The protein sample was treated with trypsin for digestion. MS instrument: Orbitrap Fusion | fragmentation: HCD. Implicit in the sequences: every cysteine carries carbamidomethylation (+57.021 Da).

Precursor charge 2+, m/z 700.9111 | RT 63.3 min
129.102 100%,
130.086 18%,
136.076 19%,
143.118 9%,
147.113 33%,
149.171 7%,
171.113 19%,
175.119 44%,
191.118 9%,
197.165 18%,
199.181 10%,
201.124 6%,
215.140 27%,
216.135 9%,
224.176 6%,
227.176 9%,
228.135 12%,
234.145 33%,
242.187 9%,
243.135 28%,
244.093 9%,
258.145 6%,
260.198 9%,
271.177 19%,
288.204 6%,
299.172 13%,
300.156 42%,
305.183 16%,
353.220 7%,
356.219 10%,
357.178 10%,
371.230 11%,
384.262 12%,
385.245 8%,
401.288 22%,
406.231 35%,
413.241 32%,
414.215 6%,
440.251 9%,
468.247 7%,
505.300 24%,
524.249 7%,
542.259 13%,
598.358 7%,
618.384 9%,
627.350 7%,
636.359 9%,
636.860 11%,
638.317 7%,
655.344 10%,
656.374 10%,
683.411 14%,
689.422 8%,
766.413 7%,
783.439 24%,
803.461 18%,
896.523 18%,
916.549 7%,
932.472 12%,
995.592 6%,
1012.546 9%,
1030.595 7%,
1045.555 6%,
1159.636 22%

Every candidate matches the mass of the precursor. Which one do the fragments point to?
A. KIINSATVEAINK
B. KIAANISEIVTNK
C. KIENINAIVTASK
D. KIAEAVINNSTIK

C.

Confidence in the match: 0.99
Explained peaks: y1-H2O+ 129.102, y4+ 406.231, y2+ 234.145, y1+ 147.113, y5+ 505.300, b7+ 783.439, y11+ 1159.636, b8+ 896.523, y8+ 803.461, y1-NH3+ 130.086, y3+ 305.183, internal-INA 299.172, b3+ 371.230, y12++ 636.860, internal-IEN 357.178, b8-NH3++ 440.251, b2+ 242.187, y6+ 618.384, y2-H2O+ 216.135, internal-AIVT 385.245, y7+ 689.422, y9+ 916.549, y10+ 1030.595, b4-NH3+ 468.247, b7-NH3+ 766.413, b5+ 598.358, b3-H2O+ 353.220, b9+ 995.592, b2-H2O+ 224.176